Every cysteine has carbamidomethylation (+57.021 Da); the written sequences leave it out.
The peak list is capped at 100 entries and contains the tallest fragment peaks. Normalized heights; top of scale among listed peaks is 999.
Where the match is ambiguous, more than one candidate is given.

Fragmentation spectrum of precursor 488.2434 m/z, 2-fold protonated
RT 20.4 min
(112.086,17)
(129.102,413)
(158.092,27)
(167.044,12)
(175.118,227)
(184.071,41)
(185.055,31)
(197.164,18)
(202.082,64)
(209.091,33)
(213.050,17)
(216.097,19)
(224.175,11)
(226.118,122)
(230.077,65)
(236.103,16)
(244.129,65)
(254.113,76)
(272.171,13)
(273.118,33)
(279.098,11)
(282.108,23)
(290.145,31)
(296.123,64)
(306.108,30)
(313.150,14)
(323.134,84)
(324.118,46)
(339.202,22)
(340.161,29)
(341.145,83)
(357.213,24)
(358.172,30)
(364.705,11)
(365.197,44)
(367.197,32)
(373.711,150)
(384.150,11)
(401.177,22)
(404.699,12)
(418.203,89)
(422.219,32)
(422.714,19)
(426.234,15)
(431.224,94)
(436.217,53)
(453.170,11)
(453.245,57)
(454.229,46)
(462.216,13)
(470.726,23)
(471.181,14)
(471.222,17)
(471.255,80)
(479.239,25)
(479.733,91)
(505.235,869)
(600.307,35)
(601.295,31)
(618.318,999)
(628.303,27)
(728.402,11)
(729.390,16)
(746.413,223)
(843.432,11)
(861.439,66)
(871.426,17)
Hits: {"NDKLSQDR": "confident"}
Mods: none
Molecular formula: C38H66N14O16
Theoretical neutral mass: 974.4781 Da
Error: -6.0 ppm
Share of listed intensity explained: 74%
Cleavages seen: 7 of 7
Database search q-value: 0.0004
Species: Flavobacterium johnsoniae
Stretches of unproven order: none
Fragment annotation: y1 +R at 175.12; y2 +D at 290.15; y3 +Q at 418.20; y4 +S at 505.24; y5 +L at 618.32; y6 +K at 746.41; y6²⁺ at 373.71; y7 +D at 861.44; y7²⁺ at 431.22; b2 +ND at 230.08; b3 +K at 358.17; b4 +L at 471.26; y1-NH3 at 158.09; y2-NH3 at 273.12; y3-NH3 at 401.18; y5-H2O at 600.31; y5-NH3 at 601.30; y6-H2O at 728.40; y6-NH3 at 729.39; y6-H2O²⁺ at 364.71; y6-NH3²⁺ at 365.20; y7-H2O at 843.43; y7-H2O²⁺ at 422.22; y7-NH3²⁺ at 422.71; b2-NH3 at 213.05; b3-H2O at 340.16; b3-NH3 at 341.15; b4-H2O at 453.25; b4-NH3 at 454.23; a2 at 202.08; prec-H2O²⁺ at 479.24; prec-NH3²⁺ at 479.73; internal SQ at 216.10; internal DK at 244.13; internal DKL at 357.21; imm(R-NH3) at 112.09

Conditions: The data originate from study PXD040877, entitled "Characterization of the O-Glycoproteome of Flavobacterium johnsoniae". Origin (species): Flavobacterium johnsoniae UW101. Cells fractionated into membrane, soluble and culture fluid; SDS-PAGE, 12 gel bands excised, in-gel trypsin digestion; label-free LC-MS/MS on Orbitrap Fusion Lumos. The sample: strain: UW101; extract: SDS-PAGE gel bands, trypsin digest. Cleavage enzyme: trypsin. Data acquired on Orbitrap Fusion Lumos.